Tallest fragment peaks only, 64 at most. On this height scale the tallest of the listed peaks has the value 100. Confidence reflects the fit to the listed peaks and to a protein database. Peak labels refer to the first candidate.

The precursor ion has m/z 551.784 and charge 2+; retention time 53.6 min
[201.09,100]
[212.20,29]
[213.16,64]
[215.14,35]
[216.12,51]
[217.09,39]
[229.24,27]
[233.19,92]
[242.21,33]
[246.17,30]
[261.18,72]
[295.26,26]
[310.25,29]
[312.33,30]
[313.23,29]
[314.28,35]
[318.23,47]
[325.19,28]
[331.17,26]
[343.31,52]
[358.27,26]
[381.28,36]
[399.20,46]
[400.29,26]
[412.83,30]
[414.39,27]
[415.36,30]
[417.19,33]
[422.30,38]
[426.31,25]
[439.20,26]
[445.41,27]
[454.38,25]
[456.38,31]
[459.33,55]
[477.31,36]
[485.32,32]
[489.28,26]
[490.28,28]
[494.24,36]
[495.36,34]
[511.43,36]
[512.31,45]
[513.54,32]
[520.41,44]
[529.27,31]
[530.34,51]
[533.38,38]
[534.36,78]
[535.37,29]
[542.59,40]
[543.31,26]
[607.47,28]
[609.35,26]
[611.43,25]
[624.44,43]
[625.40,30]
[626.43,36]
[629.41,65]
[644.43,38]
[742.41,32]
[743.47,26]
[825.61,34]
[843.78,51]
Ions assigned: b2 201.09, y2 261.18, b3 314.28, y4 459.33, b5 530.34, prec-H2O++ 542.59, b6 644.43
Best hit: SLLDTNPTIE (prob. 0.95)
Chemical formula: C47H79N11O19
Monoisotopic mass: 1101.5554 Da
Intensity explained: 16%
Observed mass: 1101.553 Da
Order not fixed by the main ion series: S1-L2, D4-T5, P7-T8, I9-E10

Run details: The material is from Arabidopsis thaliana. Sample details: genotype: DCS4 overexpression (Flag tag); treatment: immunoprecipitation bait DCS4 (Flag tag). Protein digestion was performed with trypsin. The instrument was Orbitrap Fusion, and the fragmentation method was HCD. Low-resolution MS/MS; allow 0.5 m/z on fragment masses.